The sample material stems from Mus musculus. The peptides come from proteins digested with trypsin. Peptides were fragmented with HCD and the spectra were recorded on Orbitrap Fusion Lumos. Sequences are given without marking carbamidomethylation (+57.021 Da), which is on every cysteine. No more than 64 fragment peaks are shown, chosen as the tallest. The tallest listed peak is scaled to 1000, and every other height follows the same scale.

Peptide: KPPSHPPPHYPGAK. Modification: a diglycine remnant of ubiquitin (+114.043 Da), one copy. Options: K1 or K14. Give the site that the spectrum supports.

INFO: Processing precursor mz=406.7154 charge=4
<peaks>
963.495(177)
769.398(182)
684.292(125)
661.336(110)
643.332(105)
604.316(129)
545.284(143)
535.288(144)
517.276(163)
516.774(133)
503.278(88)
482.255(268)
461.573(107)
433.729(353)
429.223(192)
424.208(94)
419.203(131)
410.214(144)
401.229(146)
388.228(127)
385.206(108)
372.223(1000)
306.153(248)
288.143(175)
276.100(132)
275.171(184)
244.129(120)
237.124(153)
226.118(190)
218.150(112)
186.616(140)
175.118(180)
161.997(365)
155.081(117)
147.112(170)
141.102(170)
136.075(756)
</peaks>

The modified residue is K1: K[GG]PPSHPPPHYPGAK. Supporting ion data: y4 at 372.223, y8²⁺ at 433.729 and y9²⁺ at 482.255. Fit: K1, not K14.

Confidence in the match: very strong, 99%
What each peak is: y1 = 147.112, y2 = 218.150, y3 = 275.171, y4 = 372.223, y4²⁺ = 186.616, y5 = 535.288, y7 = 769.398, y7²⁺ = 385.206, y8²⁺ = 433.729, y9 = 963.495, y9²⁺ = 482.255, b5 = 661.336, b9²⁺ = 545.284, b5-H2O = 643.332, internal-PG = 155.081, internal-PGA = 226.118, internal-PPSH = 419.203, internal-HPPP = 429.223, Y immonium = 136.075